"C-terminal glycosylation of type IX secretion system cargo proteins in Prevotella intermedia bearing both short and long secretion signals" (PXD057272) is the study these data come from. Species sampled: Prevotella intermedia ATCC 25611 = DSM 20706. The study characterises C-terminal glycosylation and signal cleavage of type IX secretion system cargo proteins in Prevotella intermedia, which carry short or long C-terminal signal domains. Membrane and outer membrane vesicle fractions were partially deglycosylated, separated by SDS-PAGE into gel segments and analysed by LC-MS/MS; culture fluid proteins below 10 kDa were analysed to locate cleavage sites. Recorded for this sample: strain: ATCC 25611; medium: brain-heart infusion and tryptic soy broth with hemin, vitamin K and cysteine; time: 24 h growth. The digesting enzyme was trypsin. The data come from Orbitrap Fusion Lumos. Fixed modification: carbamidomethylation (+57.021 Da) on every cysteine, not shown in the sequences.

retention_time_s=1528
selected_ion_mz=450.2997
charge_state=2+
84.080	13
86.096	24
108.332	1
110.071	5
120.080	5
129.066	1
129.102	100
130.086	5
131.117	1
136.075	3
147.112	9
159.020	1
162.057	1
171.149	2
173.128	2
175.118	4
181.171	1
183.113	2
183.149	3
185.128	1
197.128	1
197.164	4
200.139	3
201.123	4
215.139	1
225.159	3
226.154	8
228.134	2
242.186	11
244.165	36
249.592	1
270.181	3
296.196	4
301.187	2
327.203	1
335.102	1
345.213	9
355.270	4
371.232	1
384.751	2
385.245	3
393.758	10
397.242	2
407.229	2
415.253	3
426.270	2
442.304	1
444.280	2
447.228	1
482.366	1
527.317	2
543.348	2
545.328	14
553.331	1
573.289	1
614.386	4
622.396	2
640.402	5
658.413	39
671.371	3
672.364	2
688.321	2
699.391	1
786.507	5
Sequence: LKLTVTPK [0.99]
Precursor error: -0.3 ppm
Bonds covered: 7 of 7
Neutral mass: 898.585 Da
Residues whose order the peaks leave open: none
Interpreted peaks: 84.080 [imm. K-NH3] | 86.096 [imm. L/I] | 129.102 [y1-H2O] | 130.086 [y1-NH3] | 147.112 [y1] | 173.128 [internal TV-CO] | 183.113 [internal TV-H2O] | 197.128 [internal LT-H2O] | 201.123 [internal TV] | 215.139 [internal LT] | 225.159 [b2-NH3] | 226.154 [y2-H2O] | 242.186 [b2] | 244.165 [y2] | 327.203 [y3-H2O] | 345.213 [y3] | 355.270 [b3] | 384.751 [y7-H2O++] | 385.245 [y7-NH3++] | 393.758 [y7++] | 415.253 [internal LTVT] | 426.270 [y4-H2O] | 442.304 [internal KLTV] | 444.280 [y4] | 527.317 [y5-H2O] | 545.328 [y5] | 640.402 [y6-H2O] | 658.413 [y6] | 786.507 [y7]